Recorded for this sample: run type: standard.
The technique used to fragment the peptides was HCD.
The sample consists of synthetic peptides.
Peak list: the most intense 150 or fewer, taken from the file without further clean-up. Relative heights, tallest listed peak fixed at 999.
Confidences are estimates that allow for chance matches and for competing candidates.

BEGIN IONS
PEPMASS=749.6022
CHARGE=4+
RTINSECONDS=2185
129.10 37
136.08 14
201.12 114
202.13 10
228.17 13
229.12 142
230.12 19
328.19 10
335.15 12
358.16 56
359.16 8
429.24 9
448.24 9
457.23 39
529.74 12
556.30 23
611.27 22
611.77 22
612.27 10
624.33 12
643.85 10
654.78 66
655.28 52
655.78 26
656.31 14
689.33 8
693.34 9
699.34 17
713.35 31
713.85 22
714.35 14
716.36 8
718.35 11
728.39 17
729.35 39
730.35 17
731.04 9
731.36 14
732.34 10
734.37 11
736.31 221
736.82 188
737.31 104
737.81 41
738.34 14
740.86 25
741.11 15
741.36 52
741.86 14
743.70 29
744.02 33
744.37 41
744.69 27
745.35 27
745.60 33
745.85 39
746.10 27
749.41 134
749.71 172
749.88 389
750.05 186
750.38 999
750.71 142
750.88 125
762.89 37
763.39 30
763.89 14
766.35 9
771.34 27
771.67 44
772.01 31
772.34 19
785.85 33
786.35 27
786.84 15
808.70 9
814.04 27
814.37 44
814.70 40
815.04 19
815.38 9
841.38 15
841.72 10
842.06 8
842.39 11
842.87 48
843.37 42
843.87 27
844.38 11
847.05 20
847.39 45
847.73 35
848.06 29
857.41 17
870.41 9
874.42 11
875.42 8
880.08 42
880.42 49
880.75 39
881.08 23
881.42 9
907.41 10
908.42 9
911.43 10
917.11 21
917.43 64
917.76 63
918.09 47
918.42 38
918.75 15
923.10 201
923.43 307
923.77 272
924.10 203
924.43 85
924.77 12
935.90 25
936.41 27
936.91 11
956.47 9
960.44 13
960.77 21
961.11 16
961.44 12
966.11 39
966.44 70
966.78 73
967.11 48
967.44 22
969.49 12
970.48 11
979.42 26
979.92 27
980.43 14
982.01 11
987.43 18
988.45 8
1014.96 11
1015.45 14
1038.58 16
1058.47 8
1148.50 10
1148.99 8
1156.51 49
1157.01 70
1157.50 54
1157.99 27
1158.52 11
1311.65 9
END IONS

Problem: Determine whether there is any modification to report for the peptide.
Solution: Yes. To report: carbamidomethylation on C19 and carbamidomethylation on C24.

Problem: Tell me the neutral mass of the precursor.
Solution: Result 2994.380 Da; calc: (m/z − 1.00728) × 4.

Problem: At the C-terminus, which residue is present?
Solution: Arginine, R.

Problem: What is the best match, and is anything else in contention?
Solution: VEEVVKPWASGENVYSYAC[+57.0215]QNHIC[+57.0215]R
Confidence: 0.99

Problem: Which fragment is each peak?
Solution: 335.15 y2, 448.24 y3, 699.34 y5, 987.43 y7, 1058.47 y8, 529.74 y8++, 611.27 y9++, 654.78 y10++, 736.31 y11++, 785.85 y12++, 842.87 y13++, 935.90 y15++, 979.42 y16++, 1156.51 y19++, 771.34 y19+++, 814.04 y20+++, 847.05 y21+++, 880.08 y22+++, 923.10 y23+++, 966.11 y24+++, 229.12 b2, 358.16 b3, 457.23 b4, 556.30 b5, 1311.65 b12, 713.35 b13++, 762.89 b14++, 201.12 a2, 429.24 a4, 745.35 parent-NH3++++, 228.17 int VK, 328.19 int EVV, 136.08 imm Y, 202.13 a2 isotope, 230.12 b2 isotope, 359.16 b3 isotope, 611.77 y9++ isotope, 612.27 y9++ 2nd isotope, 655.28 y10++ isotope, 655.78 y10++ 2nd isotope, 713.85 b13++ isotope, 714.35 b13++ 2nd isotope, 736.82 y11++ isotope, 737.31 y11++ 2nd isotope, 737.81 y11++ 3rd isotope, 745.60 parent-NH3++++ isotope, 745.85 parent-NH3++++ 2nd isotope, 746.10 parent-NH3++++ 3rd isotope, 763.39 b14++ isotope, 763.89 b14++ 2nd isotope, 771.67 y19+++ isotope, 772.01 y19+++ 2nd isotope, 772.34 y19+++ 3rd isotope, 786.35 y12++ isotope, 814.37 y20+++ isotope, 814.70 y20+++ 2nd isotope, 815.04 y20+++ 3rd isotope, 843.37 y13++ isotope, 843.87 y13++ 2nd isotope, 844.38 y13++ 3rd isotope, 847.39 y21+++ isotope, 847.73 y21+++ 2nd isotope, 848.06 y21+++ 3rd isotope, 880.42 y22+++ isotope, 880.75 y22+++ 2nd isotope, 881.08 y22+++ 3rd isotope, 923.43 y23+++ isotope, 923.77 y23+++ 2nd isotope, 924.10 y23+++ 3rd isotope, 936.41 y15++ isotope, 936.91 y15++ 2nd isotope, 966.44 y24+++ isotope, 966.78 y24+++ 2nd isotope, 967.11 y24+++ 3rd isotope, 979.92 y16++ isotope, 980.43 y16++ 2nd isotope, 1157.01 y19++ isotope, 1157.50 y19++ 2nd isotope

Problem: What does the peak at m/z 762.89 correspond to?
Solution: It is b14++ at m/z 762.89: the first 14 residues (VEEVVKPWASGENV), charge 2+.

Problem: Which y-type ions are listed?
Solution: y2, y3, y5, y7, y8, y9, y10, y11, y12, y13, y15, y16, y19, y20, y21, y22, y23 and y24.